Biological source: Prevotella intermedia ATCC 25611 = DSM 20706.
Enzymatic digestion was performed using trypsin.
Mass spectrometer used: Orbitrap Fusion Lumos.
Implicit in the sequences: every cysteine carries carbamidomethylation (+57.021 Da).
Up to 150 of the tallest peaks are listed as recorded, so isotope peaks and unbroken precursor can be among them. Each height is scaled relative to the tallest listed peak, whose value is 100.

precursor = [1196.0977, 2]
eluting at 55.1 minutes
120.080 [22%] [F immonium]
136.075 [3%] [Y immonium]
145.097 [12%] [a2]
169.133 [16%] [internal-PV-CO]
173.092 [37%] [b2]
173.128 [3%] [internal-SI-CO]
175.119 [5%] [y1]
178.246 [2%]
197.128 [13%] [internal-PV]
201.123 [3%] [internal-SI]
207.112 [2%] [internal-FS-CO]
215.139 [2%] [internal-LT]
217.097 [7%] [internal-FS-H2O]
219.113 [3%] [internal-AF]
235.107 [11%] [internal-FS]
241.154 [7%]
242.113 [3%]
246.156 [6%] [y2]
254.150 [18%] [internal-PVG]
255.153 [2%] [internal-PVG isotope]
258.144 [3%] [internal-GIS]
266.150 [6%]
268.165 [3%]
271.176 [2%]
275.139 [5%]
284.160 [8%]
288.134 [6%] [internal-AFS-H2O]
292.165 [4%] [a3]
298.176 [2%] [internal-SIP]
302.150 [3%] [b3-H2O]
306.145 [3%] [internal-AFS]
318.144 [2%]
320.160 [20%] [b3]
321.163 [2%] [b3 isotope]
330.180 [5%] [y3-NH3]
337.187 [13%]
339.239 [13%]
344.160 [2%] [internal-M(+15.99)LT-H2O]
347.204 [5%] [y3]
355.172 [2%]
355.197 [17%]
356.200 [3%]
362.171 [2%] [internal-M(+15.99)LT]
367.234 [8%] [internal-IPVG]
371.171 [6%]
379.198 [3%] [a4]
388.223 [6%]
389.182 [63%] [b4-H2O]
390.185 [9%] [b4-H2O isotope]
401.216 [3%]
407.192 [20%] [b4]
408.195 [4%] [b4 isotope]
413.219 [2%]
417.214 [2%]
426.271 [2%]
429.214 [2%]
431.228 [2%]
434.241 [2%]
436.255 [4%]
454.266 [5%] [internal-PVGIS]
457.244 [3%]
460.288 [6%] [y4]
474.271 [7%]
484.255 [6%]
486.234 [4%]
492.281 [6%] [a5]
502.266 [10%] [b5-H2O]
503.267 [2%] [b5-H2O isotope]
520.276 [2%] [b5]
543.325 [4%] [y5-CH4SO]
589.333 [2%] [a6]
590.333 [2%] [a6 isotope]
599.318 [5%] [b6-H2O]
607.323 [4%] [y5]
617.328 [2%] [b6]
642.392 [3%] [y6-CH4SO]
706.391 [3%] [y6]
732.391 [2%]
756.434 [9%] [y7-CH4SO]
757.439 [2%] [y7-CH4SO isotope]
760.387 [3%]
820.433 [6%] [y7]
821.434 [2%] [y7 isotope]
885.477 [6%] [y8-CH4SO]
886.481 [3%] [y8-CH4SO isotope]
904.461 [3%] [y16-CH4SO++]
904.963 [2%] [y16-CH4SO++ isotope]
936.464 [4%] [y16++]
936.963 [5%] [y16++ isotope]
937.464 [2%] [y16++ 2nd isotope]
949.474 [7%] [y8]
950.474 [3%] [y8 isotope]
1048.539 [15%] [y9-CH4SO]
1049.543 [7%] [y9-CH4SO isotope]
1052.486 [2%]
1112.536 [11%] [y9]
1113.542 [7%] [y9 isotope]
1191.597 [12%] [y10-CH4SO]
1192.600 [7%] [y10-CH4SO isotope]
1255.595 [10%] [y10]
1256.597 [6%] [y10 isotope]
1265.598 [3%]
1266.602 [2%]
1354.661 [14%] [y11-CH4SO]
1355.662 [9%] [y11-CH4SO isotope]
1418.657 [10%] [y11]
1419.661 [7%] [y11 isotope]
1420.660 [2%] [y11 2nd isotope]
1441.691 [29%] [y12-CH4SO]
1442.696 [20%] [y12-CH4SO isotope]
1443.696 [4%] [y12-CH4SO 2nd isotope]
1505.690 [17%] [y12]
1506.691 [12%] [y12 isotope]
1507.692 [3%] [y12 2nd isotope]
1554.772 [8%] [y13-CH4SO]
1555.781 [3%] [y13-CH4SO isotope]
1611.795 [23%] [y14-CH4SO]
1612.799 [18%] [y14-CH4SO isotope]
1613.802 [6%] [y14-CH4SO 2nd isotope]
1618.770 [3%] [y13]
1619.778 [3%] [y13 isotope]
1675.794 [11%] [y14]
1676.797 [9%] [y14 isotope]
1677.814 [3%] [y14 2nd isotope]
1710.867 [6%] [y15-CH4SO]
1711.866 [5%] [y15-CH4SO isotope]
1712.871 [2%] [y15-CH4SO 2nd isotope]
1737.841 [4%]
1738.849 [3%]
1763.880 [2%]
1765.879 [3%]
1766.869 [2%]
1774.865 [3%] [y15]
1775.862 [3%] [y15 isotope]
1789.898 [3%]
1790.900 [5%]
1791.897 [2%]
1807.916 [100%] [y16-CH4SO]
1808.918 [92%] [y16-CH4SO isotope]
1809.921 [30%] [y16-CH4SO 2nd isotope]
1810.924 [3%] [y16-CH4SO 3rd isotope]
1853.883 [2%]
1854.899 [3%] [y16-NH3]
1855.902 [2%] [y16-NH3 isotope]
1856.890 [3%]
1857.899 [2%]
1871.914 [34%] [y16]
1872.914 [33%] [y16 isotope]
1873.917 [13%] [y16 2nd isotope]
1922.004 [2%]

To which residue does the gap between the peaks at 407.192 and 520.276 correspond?
It works out to 113.084, which fits leucine or isoleucine (L/I) (residue mass 113.084).

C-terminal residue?
It is arginine (R).

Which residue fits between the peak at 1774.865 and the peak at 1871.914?
The distance between the peaks is 97.049, which fits the residue mass of proline (P), 97.053.

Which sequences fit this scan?
TAFSIPVGISYE(+14.02)YENVM(+15.99)LTAR
Posterior probability: 90%
Other possibilities: none

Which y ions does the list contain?
y1, y2, y3, y4, y5, y6, y7, y8, y9, y10, y11, y12, y13, y14, y15 and y16.